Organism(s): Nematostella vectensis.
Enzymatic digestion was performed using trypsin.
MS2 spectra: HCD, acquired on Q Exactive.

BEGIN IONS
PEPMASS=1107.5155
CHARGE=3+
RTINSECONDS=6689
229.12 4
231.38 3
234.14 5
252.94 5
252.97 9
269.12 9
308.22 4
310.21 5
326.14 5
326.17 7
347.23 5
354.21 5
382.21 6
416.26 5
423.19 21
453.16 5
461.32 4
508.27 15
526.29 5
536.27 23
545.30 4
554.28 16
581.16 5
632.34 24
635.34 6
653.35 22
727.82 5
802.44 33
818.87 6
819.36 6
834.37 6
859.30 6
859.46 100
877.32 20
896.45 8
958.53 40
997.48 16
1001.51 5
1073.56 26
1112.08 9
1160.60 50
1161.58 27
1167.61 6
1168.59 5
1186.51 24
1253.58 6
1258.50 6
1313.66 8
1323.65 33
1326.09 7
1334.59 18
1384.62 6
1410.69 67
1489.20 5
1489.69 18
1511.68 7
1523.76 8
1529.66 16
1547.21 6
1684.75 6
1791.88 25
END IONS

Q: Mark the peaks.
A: y3 +QIR = 416.26; y4 +E = 545.30; y5 +S = 632.34; y7 +GL = 802.44; y8 +G = 859.46; y9 +V = 958.53; y10 +D = 1073.56; y11 +S = 1160.60; y12 +Y = 1323.65; y13 +S = 1410.69; y14 +I = 1523.76; y17 +PGN = 1791.88; y17 2+ = 896.45; y24 2+ = 1334.59; y27 2+ +PLV = 1489.20; b2 +EV = 229.12; b5 +DPL = 554.28; b6 +V = 653.35; b13 = 1529.66; y24-NH3 2+ = 1326.09; b3-H2O = 326.14; b4-H2O = 423.19; b5-H2O = 536.27; b6-H2O = 635.34; a5 = 526.29; int(PGN) = 269.12; int(PLV) = 310.21; int(DPL) = 326.17; int(PGNI) = 382.21; int(SYSD) = 453.16; y27 2+ iso1 = 1489.69

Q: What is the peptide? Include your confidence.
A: EVDPLVYNMSHEDPGNISYSDVGGLSEQIR [very strong, 99%]

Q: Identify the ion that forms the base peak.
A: The peak at m/z 859.46 is the ion y8, which here means the last 8 residues (GGLSEQIR), charge 1+.